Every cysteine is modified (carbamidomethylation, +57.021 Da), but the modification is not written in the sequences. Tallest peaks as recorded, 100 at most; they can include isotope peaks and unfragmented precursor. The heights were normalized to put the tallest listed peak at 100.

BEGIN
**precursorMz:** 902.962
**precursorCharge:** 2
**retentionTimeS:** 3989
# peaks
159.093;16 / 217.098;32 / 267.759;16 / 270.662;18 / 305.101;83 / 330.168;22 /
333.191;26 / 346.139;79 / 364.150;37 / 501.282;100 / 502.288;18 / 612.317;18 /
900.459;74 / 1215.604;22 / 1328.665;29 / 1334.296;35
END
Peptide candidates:
  FSEILDSIGVDQPAWK - 90%
Elemental formula: C83H125N19O26; Explained intensity: 76%; Bonds covered: 6 of 15; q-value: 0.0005; Source protein: Carbamoyl phosphate synthase arginine-specific large chain, mitochondrial (SMACR_04331, A0A8S9A1H8); Residues: 716-731; Precursor neutral mass: 1803.909 Da
Fragment annotation: 333.191 [y2], 501.282 [y4], 900.459 [y8], 1215.604 [y11], 1328.665 [y12], 364.150 [b3], 612.317 [y5-NH3], 217.098 [b2-H2O], 346.139 [b3-H2O], 330.168 [int SEI], 159.093 [Imm-W], 502.288 [y4 13C]

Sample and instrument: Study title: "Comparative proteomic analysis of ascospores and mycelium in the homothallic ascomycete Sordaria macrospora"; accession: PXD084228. The sample analysed here came from Sordaria macrospora. Enzymatic digestion was performed using trypsin. Instrument and fragmentation method: Q Exactive HF, HCD.